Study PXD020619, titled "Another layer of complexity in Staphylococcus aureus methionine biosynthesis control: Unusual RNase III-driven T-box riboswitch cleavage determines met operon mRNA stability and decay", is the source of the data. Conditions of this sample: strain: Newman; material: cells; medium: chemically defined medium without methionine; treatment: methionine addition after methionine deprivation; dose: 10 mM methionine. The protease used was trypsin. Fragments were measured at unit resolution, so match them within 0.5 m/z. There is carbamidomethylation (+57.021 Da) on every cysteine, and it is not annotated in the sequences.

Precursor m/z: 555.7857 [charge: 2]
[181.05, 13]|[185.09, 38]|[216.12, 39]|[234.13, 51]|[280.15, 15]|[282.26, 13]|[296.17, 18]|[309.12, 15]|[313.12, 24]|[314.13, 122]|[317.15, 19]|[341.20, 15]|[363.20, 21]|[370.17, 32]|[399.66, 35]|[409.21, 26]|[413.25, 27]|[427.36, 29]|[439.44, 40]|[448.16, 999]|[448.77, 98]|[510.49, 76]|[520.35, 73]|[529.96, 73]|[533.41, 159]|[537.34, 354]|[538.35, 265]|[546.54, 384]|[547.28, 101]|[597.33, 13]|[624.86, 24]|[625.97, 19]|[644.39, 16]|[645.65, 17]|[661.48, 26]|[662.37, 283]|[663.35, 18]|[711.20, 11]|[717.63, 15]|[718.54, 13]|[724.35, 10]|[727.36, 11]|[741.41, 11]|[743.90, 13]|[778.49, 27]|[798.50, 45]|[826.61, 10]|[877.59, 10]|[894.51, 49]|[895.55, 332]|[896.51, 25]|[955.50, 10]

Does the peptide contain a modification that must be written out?
Yes, modified as follows: a heavy SILAC label on K4 and a heavy SILAC label on R9.

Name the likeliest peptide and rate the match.
TNPK(+8)EYANR(+10)
Estimated probability: 99%
Alternatives: none in contention

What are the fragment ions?
y1 = 185.09, y3 = 370.17, y4 = 533.41, y5 = 662.37, y6 = 798.50, y6++ = 399.66, y7 = 895.55, y7++ = 448.16, b2 = 216.12, b3 = 313.12, precursor-H2O++ = 546.54, y5 13C = 663.35, y7 13C = 896.51

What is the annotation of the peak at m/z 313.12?
The ion observed at m/z 313.12 is b3. It represents the first 3 residues (TNP), charge 1+.

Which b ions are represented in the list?
b2 and b3.

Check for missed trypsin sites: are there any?
No missed sites.